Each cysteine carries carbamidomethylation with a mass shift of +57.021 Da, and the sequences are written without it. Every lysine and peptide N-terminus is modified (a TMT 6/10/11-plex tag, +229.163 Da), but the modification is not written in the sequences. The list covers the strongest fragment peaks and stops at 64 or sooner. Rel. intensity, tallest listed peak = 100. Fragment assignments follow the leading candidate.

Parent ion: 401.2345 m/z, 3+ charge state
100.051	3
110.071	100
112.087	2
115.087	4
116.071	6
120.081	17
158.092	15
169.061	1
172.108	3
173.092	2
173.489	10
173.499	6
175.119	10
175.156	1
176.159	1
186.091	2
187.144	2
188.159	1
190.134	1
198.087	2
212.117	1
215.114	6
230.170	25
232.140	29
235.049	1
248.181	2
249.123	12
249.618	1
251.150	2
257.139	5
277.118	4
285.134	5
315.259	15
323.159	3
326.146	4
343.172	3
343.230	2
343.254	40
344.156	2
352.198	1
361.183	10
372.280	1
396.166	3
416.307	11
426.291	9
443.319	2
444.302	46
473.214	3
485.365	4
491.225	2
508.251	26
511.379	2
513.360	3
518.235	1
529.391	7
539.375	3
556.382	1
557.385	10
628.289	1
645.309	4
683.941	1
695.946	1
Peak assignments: 110.071 (imm. H); 444.302 (b2); 343.254 (b1); 232.140 (y2); 508.251 (y4); 230.170 (intact tag); 120.081 (imm. F); 315.259 (a1); 158.092 (y1-NH3); 249.123 (int(FE-CO)); 416.307 (a2); 557.385 (b3); 175.119 (y1); 361.183 (y3); 426.291 (b2-H2O); 529.391 (a3); 215.114 (y2-NH3); 257.139 (int(HF-CO)); 285.134 (int(HF)); 645.309 (y5); 277.118 (int(FE)); 323.159 (y5^2); 343.172 (y3-H2O); 539.375 (b3-H2O); 491.225 (y4-NH3); 112.087 (imm. R-NH3); 344.156 (y3-NH3); 251.150 (int(LH)); 628.289 (y5-NH3); 352.198 (int(TLH))
Top candidate: LTLHFEGR
Estimated confidence: 99%
Formula: C52[13C]4H89N14[15N]O14 | Monoisotopic mass: 1200.6818 Da | Precursor error: -0.1 ppm | Matched intensity: 85% | From protein: Protein-glutamine gamma-glutamyltransferase 2 (TGM2, A0A0B8RZZ6) | Order taken from the database: none

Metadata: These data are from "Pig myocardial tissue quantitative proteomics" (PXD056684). Material from Sus scrofa domesticus was analysed. Myocardial proteins were digested with trypsin on 30K filters and labelled with TMT10plex. Peptides were separated on a 50 cm C18 nano-column with a 300 min gradient and analysed on an Orbitrap Fusion by DDA with HCD fragmentation. Experimental condition: strain: Large White; material: myocardial tissue. Proteins were proteolysed with trypsin. Acquired on Orbitrap Fusion with HCD.